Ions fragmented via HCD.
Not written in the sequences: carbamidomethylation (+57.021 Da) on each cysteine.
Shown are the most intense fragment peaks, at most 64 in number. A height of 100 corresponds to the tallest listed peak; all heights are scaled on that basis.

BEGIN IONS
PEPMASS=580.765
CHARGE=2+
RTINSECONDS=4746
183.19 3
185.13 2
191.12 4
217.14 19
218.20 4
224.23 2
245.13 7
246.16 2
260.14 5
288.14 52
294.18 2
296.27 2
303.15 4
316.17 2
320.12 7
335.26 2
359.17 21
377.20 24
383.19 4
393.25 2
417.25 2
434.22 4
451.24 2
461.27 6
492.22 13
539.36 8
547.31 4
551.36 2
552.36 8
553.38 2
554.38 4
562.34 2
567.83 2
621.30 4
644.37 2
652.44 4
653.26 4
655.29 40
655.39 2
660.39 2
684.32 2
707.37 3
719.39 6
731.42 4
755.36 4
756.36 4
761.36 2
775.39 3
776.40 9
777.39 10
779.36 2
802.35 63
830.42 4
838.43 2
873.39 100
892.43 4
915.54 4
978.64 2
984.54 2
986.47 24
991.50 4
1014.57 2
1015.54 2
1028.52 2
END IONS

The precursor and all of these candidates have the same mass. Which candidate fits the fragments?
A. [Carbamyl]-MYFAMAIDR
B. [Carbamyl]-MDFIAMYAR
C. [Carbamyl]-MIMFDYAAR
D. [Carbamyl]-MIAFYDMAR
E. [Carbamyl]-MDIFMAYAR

Choice D, [Carbamyl]-MIAFYDMAR. Matching b and y ions: 1 for A, 2 for B, 4 for C, 9 for D and 2 for E.

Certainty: secure
Labelled peaks:
873.39  y_7
802.35  y_6
288.14  b_2
655.29  y_5
377.20  y_3
986.47  y_8
359.17  b_3
492.22  y_4
260.14  a_2
185.13  int IA
246.16  y_2